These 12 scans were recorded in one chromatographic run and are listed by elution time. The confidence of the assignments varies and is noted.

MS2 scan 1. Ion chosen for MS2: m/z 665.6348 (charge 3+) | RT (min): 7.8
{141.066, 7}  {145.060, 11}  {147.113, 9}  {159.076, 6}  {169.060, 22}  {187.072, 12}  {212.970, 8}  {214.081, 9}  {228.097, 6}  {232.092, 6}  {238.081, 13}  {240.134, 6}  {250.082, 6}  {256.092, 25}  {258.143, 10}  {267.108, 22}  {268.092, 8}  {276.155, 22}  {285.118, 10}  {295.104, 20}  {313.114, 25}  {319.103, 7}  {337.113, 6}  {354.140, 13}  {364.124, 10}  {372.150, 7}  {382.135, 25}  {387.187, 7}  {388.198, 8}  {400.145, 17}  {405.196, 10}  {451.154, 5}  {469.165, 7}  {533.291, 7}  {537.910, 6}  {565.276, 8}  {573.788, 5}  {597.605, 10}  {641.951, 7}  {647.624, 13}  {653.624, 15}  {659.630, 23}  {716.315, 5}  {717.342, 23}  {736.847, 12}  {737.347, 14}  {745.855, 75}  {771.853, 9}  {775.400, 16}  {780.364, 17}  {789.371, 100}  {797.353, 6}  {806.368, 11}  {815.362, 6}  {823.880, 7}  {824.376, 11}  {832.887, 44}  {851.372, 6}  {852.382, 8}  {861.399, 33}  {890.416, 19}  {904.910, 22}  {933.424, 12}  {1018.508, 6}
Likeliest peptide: EGSGSSGTGEQKDNQKEEK
ID confidence: 99%
Calculated mass: 1993.8825 Da; Taxon: Bos taurus
Peak identities: y1 (147.113), y2 (276.155), y3 (405.196), y4 (533.291), y6 (775.400), y6 2+ (388.198), y7 (890.416), y8 (1018.508), y9 2+ (573.788), y12 2+ (717.342), y13 2+ (745.855), y14 2+ (789.371), y15 2+ (832.887), y16 2+ (861.399), y17 2+ (904.910), y18 2+ (933.424), b2 (187.072), y2-H2O (258.143), y3-H2O (387.187), y9-NH3 2+ (565.276), y13-H2O 2+ (736.847), y13-NH3 2+ (737.347), y14-H2O 2+ (780.364), y15-H2O 2+ (823.880), y15-NH3 2+ (824.376), y16-H2O 2+ (852.382), b2-H2O (169.060), b3-H2O (256.092), b4-H2O (313.114), b5-H2O (400.145), b17-H2O 2+ (851.372), a2 (159.076), precursor-H2O 3+ (659.630), GS internal (145.060), SGS-H2O internal (214.081), SGS internal (232.092)

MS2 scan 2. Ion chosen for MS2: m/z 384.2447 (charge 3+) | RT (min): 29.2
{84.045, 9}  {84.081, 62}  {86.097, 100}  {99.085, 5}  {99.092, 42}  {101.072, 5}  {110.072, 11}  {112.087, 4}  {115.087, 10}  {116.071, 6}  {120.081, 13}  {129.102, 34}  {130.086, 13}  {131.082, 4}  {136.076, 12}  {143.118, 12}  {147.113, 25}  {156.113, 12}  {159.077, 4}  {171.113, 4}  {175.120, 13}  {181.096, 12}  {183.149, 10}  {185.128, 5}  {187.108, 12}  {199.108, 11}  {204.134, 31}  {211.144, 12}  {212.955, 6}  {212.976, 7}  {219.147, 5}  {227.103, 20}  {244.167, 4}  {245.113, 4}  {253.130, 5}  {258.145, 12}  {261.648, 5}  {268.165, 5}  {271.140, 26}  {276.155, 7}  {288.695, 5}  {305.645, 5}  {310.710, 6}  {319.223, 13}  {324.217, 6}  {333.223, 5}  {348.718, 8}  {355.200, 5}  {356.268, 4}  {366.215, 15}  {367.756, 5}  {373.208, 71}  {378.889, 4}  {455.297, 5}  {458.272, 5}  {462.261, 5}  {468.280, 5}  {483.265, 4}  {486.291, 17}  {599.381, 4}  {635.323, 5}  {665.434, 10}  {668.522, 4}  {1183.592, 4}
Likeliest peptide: KKPTPLIPEK
ID confidence: 99%
Calculated mass: 1149.7121 Da; Taxon: Bos taurus
Peak identities: y1 (147.113), y2 (276.155), y3 (373.208), y3 2+ (187.108), y4 (486.291), y5 (599.381), y6 2+ (348.718), b2 2+ (129.102), b4 (455.297), b6 (665.434), b6 2+ (333.223), y1-NH3 (130.086), y2-H2O (258.145), y3-H2O (355.200), y4-H2O (468.280), b4-H2O 2+ (219.147), b5-NH3 2+ (268.165), b6-H2O 2+ (324.217), PT-CO internal (171.113), PT-H2O internal (181.096), PL-CO internal (183.149), PT internal (199.108), PL internal (211.144), PE internal (227.103), Imm-E-H2O (84.045), Imm-K-NH3 (84.081), Imm-L/I (86.097)

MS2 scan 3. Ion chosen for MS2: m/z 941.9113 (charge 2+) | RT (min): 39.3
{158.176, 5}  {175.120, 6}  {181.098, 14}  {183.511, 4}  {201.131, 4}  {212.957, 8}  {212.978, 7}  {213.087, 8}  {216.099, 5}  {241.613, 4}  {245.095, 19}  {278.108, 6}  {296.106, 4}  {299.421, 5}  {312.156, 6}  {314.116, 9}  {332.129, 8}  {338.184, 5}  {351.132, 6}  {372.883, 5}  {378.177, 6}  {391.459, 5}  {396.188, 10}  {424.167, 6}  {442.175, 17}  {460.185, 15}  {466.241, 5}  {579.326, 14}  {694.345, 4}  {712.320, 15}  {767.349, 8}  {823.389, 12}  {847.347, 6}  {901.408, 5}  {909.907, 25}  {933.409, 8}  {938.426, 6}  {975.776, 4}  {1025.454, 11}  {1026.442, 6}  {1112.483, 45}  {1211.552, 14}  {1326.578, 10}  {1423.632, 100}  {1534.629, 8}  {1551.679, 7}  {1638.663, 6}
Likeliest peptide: M[+15.9949]PSQPDVSSDEDIQYR
ID confidence: 99%
Calculated mass: 1881.8051 Da
Peak identities: y1 (175.120), y2 (338.184), y3 (466.241), y4 (579.326), y5 (694.345), y6 (823.389), y7 (938.426), y8 (1025.454), y9 (1112.483), y10 (1211.552), y11 (1326.578), y12 (1423.632), y12 2+ (712.320), y13 (1551.679), b2 (245.095), b3 (332.129), b4 (460.185), y13-H2O 2+ (767.349), b2-CH4SO (181.098), b3-H2O (314.116), b4-CH4SO (396.188), b4-H2O (442.175), precursor-CH4SO 2+ (909.907), PD internal (213.087), SQ internal (216.099), PDV internal (312.156)

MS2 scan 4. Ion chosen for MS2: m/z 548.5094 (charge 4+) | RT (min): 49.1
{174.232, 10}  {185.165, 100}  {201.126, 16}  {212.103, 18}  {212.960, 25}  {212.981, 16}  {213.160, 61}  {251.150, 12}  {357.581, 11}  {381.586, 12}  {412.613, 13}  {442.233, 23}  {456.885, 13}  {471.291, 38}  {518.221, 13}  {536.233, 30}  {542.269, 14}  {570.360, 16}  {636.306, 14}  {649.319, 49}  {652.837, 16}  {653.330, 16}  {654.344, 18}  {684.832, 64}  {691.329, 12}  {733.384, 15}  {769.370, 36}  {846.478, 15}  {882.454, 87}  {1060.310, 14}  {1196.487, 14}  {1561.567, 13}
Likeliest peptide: KYEDIC[+71.0371]PSTHNM[+15.9949]DVPNIK
ID confidence: 90%
Calculated mass: 2190.0085 Da
Peak identities: y4 (471.291), y5 (570.360), y9 2+ (542.269), y11 2+ (636.306), y12 2+ (684.832), y12 3+ (456.885), b4 (536.233), b5 (649.319), y12-CH4SO 2+ (652.837), b4-H2O (518.221)

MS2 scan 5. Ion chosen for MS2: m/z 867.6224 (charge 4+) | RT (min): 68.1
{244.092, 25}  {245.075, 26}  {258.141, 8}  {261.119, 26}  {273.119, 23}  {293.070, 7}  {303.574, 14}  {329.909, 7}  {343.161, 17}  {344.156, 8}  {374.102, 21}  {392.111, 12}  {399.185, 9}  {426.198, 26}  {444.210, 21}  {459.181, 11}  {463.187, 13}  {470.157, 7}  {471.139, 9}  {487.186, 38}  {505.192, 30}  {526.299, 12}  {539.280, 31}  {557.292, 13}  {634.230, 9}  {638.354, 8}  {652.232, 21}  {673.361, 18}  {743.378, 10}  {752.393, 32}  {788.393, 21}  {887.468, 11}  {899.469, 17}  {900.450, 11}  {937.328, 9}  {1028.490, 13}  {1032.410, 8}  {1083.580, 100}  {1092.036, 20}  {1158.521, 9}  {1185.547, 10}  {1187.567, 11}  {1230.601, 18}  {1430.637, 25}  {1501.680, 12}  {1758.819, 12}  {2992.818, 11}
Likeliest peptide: DNLTLWTSDM[+15.9949]QGDGEEQNKEALQDVEDENQ
ID confidence: 60%
Peak identities: y2 (261.119), y4 (505.192), y5 (634.230), b3 (343.161), b4 (444.210), b5 (557.292), b6 (743.378), y2-NH3 (244.092), b4-H2O (426.198), b5-H2O (539.280)

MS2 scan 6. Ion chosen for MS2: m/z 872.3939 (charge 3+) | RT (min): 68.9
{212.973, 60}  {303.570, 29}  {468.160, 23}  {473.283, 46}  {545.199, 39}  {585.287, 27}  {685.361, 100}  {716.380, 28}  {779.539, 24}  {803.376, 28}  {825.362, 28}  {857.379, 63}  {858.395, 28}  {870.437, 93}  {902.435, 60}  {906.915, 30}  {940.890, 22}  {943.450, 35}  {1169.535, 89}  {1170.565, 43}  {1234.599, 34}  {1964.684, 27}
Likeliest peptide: YPDQWIVPGGGM[+15.9949]EPEEEPDGAAVR
ID confidence: 90%
Calculated mass: 2614.1646 Da; Taxon: Bos taurus
Peak identities: y5 (473.283), y7 (685.361), y9 (943.450), y11 (1169.535), y17 2+ (857.379), y18 2+ (906.915), b6 (803.376), b7 (902.435), b11 (1170.565)

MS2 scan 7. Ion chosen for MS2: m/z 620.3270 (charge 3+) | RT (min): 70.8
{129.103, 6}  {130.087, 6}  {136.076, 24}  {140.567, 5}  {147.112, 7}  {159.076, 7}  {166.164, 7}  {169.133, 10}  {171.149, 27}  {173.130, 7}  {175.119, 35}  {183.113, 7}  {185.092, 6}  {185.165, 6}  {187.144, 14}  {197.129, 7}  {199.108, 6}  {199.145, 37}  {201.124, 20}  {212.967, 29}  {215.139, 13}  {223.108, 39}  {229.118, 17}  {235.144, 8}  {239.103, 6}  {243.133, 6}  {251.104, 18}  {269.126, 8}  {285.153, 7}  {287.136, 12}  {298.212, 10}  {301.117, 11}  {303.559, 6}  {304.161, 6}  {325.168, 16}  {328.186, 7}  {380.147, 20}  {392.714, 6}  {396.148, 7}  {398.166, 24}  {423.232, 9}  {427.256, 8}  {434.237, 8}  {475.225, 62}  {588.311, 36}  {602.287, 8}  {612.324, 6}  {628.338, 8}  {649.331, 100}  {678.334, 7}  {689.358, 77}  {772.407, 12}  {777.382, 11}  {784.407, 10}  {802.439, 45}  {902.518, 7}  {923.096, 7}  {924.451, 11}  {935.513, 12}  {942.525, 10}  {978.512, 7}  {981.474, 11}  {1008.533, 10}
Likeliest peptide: VVVEPVGPTGFQPETFR
ID confidence: 99%
Calculated mass: 1857.9625 Da; Taxon: Bos taurus
Peak identities: y1 (175.119), y3 (423.232), y5 (649.331), y5 2+ (325.168), y6 (777.382), y7 (924.451), y8 (981.474), b2 (199.145), b3 (298.212), b4 (427.256), b10 (935.513), a2 (171.149), VVE internal (328.186)

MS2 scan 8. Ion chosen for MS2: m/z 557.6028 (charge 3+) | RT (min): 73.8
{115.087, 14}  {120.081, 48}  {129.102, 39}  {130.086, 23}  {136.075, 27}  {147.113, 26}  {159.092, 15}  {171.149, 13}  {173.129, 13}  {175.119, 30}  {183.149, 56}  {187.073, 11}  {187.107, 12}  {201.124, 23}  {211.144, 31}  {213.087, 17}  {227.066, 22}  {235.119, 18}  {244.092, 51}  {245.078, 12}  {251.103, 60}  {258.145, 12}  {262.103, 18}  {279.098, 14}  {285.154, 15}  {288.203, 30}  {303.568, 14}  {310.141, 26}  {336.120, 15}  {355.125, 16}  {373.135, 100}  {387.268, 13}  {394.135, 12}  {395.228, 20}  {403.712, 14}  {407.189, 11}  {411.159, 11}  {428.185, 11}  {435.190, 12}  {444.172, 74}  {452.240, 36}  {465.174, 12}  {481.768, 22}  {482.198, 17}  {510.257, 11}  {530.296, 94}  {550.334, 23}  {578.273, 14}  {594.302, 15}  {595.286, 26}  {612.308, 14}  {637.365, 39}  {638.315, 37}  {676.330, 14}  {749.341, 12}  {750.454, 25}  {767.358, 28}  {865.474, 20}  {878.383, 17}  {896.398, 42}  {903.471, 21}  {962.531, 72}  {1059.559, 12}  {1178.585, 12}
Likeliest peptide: DYGVQLVEEGADTFK
ID confidence: 99%
Calculated mass: 1669.7835 Da; Taxon: Bos taurus
Peak identities: y1 (147.113), y3 (395.228), y4 (510.257), y6 (638.315), y7 (767.358), y8 (896.398), b2 (279.098), b3 (336.120), b4 (435.190), b6 (676.330), y1-H2O (129.102), y1-NH3 (130.086), y7-H2O (749.341), y8-H2O (878.383), a2 (251.103), GAD internal (244.092), GVQ internal (285.154), EGAD internal (373.135), Imm-F (120.081), Imm-Y (136.075)
Likely interfering peptide: AANNGALPPDLSYIVR, charge 3, m/z 557.63; its peaks: y1 (175.119), y4 (550.334), b7 (612.308), y5 (637.365), y6 (750.454), y7 (865.474), y8 (962.531)

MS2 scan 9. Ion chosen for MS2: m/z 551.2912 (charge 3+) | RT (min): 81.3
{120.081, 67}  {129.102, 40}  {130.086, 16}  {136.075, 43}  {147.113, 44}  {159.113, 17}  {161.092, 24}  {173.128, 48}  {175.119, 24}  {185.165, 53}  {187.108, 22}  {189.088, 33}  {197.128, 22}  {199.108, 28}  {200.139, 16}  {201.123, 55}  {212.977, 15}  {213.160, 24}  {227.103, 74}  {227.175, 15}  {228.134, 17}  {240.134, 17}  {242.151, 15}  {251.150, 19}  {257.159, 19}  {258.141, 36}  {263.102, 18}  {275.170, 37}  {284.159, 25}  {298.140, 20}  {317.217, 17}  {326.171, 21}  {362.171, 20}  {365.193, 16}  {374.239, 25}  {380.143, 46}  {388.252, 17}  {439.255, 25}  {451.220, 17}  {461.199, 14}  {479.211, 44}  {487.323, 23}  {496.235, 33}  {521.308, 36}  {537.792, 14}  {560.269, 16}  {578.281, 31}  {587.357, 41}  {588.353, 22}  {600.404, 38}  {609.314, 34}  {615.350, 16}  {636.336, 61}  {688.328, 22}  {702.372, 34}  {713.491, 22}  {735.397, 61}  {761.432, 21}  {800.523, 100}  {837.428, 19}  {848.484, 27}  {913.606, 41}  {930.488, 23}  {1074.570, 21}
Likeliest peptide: VSEYVPEIVDFVQK
ID confidence: 99%
Calculated mass: 1650.8505 Da; Taxon: Bos taurus
Peak identities: y1 (147.113), y2 (275.170), y3 (374.239), y4 (521.308), y5 (636.336), y6 (735.397), y7 (848.484), y9 (1074.570), y9 2+ (537.792), b2 (187.108), b4 (479.211), b5 (578.281), y1-H2O (129.102), y1-NH3 (130.086), y2-H2O (257.159), y2-NH3 (258.141), b3-H2O (298.140), b4-H2O (461.199), b5-H2O (560.269), a2 (159.113), a4 (451.220), VPE internal (326.171), VDF internal (362.171), SEY internal (380.143), VPEI internal (439.255), Imm-F (120.081), Imm-Y (136.075)

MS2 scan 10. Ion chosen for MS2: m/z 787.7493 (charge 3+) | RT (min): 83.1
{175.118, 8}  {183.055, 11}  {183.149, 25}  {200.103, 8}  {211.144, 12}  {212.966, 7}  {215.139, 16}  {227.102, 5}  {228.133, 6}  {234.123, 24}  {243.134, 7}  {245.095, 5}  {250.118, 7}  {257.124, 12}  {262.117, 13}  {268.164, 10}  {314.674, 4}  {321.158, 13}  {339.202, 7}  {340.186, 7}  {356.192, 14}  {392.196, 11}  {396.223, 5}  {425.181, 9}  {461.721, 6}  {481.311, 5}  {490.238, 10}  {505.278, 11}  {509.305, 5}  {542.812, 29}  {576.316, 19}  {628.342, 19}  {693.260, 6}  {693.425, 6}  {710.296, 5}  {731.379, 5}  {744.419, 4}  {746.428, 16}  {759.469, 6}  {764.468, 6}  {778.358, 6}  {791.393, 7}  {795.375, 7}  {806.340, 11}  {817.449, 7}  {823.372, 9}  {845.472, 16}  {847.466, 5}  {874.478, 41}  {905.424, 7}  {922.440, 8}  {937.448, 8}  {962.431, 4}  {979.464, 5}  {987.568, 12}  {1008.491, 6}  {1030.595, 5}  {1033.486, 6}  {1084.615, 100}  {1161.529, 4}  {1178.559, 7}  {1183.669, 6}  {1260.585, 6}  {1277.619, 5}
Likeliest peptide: NFYGGNGIVGAQVPLGAGIALAC[+71.0371]K
ID confidence: 99%
Calculated mass: 2360.2311 Da; Taxon: Bos taurus
Peak identities: y2 (321.158), y3 (392.196), y4 (505.278), y5 (576.316), y7 (746.428), y8 (817.449), y9 (874.478), y10 (987.568), y11 (1084.615), y11 2+ (542.812), b2 (262.117), b3 (425.181), b7 (710.296), b8 (823.372), b9 (922.440), b10 (979.464), b12 (1178.559), b13 (1277.619), b2-NH3 (245.095), b7-NH3 (693.260), b8-NH3 (806.340), b9-NH3 (905.424), b10-NH3 (962.431), b12-NH3 (1161.529), b13-NH3 (1260.585), a2 (234.123), a8 (795.375), PL-CO internal (183.149), AQ internal (200.103), PL internal (211.144), QV internal (228.133), GAQ internal (257.124), PLG internal (268.164), PLGA internal (339.202), VGAQ internal (356.192), AQVP internal (396.223), PLGAGI internal (509.305)

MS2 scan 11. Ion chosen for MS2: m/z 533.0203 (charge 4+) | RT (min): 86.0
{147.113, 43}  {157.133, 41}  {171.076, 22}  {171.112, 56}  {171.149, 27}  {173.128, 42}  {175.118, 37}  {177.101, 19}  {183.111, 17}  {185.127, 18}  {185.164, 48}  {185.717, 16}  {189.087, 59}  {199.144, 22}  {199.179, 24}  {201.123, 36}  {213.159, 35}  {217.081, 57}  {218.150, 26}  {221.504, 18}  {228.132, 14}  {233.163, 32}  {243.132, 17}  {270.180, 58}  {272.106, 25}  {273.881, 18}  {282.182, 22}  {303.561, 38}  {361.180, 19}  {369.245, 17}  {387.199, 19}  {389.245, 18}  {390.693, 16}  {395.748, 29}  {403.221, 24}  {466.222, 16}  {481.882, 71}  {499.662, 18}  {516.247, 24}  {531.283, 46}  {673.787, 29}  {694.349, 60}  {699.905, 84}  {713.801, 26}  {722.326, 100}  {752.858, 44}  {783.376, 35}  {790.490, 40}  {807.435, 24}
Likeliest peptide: GLVVLGFPC[+71.0371]NQFGHQENAK
ID confidence: 90%
Calculated mass: 2128.0524 Da; Taxon: Bos taurus
Peak identities: y1 (147.113), y2 (218.150), y7 (783.376), y11 2+ (673.787), y12 2+ (722.326), y12 3+ (481.882), b2 (171.112), b3 (270.180), b4 (369.245), y2-NH3 (201.123), y12-NH3 2+ (713.801)

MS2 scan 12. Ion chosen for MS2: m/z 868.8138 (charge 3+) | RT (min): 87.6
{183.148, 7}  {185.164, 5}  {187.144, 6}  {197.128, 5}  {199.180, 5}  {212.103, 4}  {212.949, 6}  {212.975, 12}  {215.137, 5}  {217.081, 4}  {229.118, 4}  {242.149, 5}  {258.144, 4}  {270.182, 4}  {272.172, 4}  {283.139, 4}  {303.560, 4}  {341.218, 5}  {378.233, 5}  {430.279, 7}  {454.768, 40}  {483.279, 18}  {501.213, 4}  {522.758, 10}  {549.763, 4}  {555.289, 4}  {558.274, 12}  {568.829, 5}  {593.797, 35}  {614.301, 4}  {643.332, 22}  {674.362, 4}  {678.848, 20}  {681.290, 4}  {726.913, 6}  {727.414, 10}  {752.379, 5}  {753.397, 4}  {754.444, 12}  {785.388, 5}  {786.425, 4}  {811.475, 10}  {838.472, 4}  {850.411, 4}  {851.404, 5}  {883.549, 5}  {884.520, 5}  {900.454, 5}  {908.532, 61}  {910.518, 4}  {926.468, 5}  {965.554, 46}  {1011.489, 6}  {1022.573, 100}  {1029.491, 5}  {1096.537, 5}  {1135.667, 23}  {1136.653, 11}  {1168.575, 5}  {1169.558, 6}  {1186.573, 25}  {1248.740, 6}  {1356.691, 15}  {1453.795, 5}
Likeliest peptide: GM[+15.9949]GSGLLQNLGAAVAILGGPGPVQGVVR
ID confidence: 90%
Calculated mass: 2603.4217 Da; Taxon: Bos taurus
Peak identities: y4 (430.279), y7 (754.444), y8 (811.475), y9 (908.532), y9 2+ (454.768), y10 (965.554), y10 2+ (483.279), y11 (1022.573), y12 (1135.667), y13 (1248.740), b13 (1186.573), b15 (1356.691), b6-H2O (501.213), b7-H2O (614.301), b13-H2O (1168.575), b13-NH3 (1169.558), PV internal (197.128), GGP internal (212.103), LQ internal (242.149), SGL internal (258.144), ILGG internal (341.218)

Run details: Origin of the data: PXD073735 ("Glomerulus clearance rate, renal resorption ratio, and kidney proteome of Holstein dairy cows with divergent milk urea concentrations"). The sample was obtained from Bos taurus. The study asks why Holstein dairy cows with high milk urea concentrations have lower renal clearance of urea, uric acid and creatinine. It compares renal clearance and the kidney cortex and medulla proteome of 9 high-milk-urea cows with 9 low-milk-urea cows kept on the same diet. Sample conditions: strain: German Holstein; material: kidney cortex and medulla; medium: total mixed ration, 15% crude protein. Protein digestion was performed with trypsin. Acquired on Q Exactive HF.